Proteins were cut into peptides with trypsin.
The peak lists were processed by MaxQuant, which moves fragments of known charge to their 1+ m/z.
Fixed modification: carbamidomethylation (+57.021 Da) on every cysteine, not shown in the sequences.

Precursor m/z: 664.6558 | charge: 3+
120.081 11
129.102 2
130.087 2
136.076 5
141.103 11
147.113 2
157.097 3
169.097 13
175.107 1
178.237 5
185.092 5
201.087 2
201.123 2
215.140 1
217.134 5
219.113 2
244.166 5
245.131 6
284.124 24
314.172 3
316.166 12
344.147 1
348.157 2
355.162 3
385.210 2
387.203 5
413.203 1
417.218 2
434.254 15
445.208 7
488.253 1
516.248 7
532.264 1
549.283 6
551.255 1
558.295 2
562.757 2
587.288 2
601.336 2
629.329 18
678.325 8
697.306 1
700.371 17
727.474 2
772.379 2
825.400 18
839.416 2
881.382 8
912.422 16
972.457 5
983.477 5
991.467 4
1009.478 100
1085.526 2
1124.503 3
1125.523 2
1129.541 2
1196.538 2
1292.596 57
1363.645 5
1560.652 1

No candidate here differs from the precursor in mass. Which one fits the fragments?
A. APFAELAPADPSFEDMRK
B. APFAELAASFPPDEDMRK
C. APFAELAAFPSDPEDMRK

A, that is, APFAELAPADPSFEDMRK. Per candidate, the matched b and y ions number 19 for A, 13 for B and 13 for C.

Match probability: 0.98
Interpreted peaks:
  1009.48 y8
  1292.60 y11
  284.12 int PAD
  825.40 y6
  629.33 b6
  700.37 b7
  912.42 y7
  434.25 y3
  169.10 b2
  316.17 b3
  141.10 a2
  120.08 imm(F)
  678.33 y5
  445.21 int PFAE
  516.25 b5
  549.28 y4
  245.13 int PF
  217.13 int PF-CO
  1363.65 y12
  185.09 int PS
  387.20 b4
  983.48 b10
  991.47 y8-H2O
  355.16 int APAD
  157.10 int PS-CO
  1124.50 y9
  314.17 int AEL
  601.34 a6
  558.30 int PFAEL
  385.21 int AELA
  219.11 int FA
  348.16 int FAE
  129.10 y1-H2O
  201.09 int AE
  562.76 y9++
  147.11 y1
  130.09 y1-NH3
  413.20 y6++
  488.25 a5